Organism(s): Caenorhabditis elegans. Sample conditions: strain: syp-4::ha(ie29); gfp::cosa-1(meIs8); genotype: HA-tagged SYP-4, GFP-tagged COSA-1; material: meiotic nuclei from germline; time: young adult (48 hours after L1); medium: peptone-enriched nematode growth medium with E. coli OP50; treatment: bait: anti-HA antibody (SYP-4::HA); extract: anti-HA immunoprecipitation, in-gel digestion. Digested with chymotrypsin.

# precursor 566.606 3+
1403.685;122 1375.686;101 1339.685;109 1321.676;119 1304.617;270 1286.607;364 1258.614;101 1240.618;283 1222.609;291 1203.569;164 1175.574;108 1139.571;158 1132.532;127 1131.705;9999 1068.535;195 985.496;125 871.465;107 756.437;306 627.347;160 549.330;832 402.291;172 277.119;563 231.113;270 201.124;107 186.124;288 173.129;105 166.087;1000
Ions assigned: 166.09 -> y1 +F, 627.35 -> b6, 985.50 -> b9 +KDD, 1132.53 -> b10 +M[+15.9949], 1203.57 -> b11 +A, 1304.62 -> b12 +T, 1403.69 -> b13 +V, 277.12 -> y2-H2O, 1068.54 -> b10-CH4SO, 1139.57 -> b11-CH4SO, 1240.62 -> b12-CH4SO, 1286.61 -> b12-H2O, 1339.69 -> b13-CH4SO, 1175.57 -> a11, 1375.69 -> a13
Likeliest peptide: [+42.0106]-AGKKAEKDDM[+15.9949]ATVEF (0.98)
Calculated monoisotopic mass: 1696.7978 Da
Cleavages seen: 7 of 14
Source protein: RNA helicase (CELE_F33D11.10, O44781)
Measured neutral mass: 1696.796 Da
Order not shown by the fragments: A1-E6, K7-D9